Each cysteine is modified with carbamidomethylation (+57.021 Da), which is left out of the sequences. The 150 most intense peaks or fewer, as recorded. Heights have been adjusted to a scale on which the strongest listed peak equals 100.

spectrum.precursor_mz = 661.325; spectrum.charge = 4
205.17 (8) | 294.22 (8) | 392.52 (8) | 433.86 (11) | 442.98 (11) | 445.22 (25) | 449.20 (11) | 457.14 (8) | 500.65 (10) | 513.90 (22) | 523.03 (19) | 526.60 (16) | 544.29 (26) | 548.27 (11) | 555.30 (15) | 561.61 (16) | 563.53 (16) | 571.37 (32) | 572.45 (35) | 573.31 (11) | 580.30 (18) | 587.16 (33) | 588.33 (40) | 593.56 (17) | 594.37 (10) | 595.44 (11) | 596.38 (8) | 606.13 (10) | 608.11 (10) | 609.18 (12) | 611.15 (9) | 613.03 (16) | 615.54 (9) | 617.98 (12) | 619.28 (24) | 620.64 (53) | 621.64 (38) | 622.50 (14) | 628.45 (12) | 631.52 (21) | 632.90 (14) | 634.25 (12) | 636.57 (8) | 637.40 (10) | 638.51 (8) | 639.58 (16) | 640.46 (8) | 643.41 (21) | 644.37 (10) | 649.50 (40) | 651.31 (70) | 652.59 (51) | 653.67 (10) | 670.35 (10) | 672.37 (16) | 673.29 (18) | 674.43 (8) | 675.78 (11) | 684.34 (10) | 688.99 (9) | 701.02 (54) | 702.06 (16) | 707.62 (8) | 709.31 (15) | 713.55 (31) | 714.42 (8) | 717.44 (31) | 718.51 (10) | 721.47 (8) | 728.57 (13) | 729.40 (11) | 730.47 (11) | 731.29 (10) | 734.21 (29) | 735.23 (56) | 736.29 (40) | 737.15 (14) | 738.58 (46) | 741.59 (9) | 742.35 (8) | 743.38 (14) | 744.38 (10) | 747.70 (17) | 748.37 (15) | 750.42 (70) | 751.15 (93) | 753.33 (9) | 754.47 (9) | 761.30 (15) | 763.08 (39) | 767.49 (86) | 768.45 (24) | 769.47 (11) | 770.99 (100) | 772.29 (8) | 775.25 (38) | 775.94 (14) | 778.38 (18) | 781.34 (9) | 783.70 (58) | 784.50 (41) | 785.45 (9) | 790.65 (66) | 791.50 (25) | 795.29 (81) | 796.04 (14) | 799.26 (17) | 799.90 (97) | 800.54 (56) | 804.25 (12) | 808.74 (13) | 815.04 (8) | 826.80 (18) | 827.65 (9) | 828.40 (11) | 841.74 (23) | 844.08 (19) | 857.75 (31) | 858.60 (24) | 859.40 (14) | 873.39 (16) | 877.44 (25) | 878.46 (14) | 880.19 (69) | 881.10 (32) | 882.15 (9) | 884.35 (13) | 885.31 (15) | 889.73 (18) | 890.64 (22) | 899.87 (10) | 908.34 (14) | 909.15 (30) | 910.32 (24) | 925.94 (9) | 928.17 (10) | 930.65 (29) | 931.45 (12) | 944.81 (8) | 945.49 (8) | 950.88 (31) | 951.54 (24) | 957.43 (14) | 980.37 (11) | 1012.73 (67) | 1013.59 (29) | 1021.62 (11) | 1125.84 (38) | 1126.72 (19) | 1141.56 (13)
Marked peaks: 294.22 y2 +QF, 619.28 y5 +PEV, 734.21 y6 +D, 651.31 y11^2+, 701.02 y12^2+ +V, 750.42 y13^2+ +V, 799.90 y14^2+ +V, 880.19 y15^2+ +C, 930.65 y16^2+ +T, 555.30 b5, 684.34 b6 +E, 392.52 b7^2+ +V, 884.35 b8 +T, 572.45 b10^2+ +CV, 890.64 b16^2+, 1012.73 b18^2+ +ED, 1125.84 b20^2+ +PE
Top candidate: ISRTPEVTCVVVDVSHEDPEVQF [0.99]
Modifications: only the fixed ones
Calculated monoisotopic mass: 2641.2694 Da
Share of listed intensity explained: 20%
Backbone bonds with an ion: 13 of 22
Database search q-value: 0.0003
Observed mass: 2641.271 Da
Termini: one end was not made by the enzyme

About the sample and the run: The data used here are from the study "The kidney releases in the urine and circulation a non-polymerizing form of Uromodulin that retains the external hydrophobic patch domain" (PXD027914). organism=Homo sapiens. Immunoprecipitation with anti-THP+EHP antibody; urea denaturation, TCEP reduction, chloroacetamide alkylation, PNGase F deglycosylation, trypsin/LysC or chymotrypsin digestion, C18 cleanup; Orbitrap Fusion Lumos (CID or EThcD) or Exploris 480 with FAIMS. Recorded for this sample: method: Orbitrap Fusion Lumos, chymotrypsin digest, CID. Enzymatic digestion was performed using chymotrypsin. Ion dissociation was performed by CID. Expect fragment mass errors of up to 0.5 m/z.